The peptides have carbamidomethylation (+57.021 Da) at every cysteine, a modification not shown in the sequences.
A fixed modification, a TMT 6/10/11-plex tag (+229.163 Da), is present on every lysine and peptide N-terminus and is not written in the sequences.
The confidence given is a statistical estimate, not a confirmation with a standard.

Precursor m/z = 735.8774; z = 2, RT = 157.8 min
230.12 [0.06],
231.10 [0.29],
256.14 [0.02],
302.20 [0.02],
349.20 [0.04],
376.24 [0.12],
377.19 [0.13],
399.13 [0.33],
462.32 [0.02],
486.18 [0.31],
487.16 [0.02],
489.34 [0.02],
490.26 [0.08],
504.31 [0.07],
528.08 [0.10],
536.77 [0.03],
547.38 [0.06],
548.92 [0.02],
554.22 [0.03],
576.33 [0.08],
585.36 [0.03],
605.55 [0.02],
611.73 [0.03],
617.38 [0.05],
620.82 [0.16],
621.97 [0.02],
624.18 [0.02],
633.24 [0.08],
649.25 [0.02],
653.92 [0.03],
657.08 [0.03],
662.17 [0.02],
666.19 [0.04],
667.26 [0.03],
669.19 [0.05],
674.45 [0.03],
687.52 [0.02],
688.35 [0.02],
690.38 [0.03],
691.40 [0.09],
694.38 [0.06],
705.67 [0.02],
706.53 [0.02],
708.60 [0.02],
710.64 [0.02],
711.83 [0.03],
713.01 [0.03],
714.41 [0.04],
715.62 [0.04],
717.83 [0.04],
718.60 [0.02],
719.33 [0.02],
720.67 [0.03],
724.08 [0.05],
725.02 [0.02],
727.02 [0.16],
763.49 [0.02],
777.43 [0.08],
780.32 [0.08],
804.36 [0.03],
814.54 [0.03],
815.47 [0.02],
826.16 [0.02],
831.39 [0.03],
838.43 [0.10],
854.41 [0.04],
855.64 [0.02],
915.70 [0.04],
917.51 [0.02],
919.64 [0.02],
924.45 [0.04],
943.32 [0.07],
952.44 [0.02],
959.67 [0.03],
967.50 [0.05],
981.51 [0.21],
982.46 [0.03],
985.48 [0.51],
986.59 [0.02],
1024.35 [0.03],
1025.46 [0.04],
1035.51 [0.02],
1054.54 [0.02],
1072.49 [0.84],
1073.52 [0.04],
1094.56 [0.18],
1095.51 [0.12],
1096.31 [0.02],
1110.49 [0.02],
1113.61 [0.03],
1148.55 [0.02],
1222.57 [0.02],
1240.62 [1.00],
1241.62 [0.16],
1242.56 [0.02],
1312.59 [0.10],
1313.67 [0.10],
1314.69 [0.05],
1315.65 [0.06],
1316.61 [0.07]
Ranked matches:
- QAVYFFSPAPD (secure)
Calculated monoisotopic mass: 1469.7394 Da
Mass error: +0.6 ppm
Intensity explained: 55%
Species: Homo sapiens
Observed mass: 1469.740 Da
Identified fragments:
231.10,y2
399.13,y4
486.18,y5
487.16,y5 iso1
633.24,y6
674.45,b4-17
691.40,b4
727.02,prec-18^2+
780.32,y7
838.43,b5
943.32,y8
967.50,b6-18
985.48,b6
986.59,b6 iso1
1024.35,y9-18
1054.54,b7-18
1072.49,b7
1073.52,b7 iso1
1113.61,y10
1222.57,b9-18
1240.62,b9
1241.62,b9 iso1

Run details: In terms of species, the sample is from Homo sapiens. The study develops small-molecule molecular glues that reprogram the CRL4-CRBN E3 ligase to degrade the Treg transcription factor Helios. Global proteomics in Jurkat cells treated with DMSO (triplicate) or 1 µM of compound ALV1 or ALV2 for 4 hours assesses degradation selectivity, with all conditions multiplexed in one TMT 11-plex pool analysed as 24 fractions. The sample: run type: fraction series; strain: Jurkat; material: cells; health: T-cell acute lymphoblastic leukemia cell line; time: 4 hours; tmt channels: vehicle (DMSO) x3, ALV1 1 µM, ALV2 1 µM; fraction: 6. Proteins were digested with trypsin. Acquisition: CID on Orbitrap Fusion Lumos. Fragment m/z values are accurate only to about 0.5.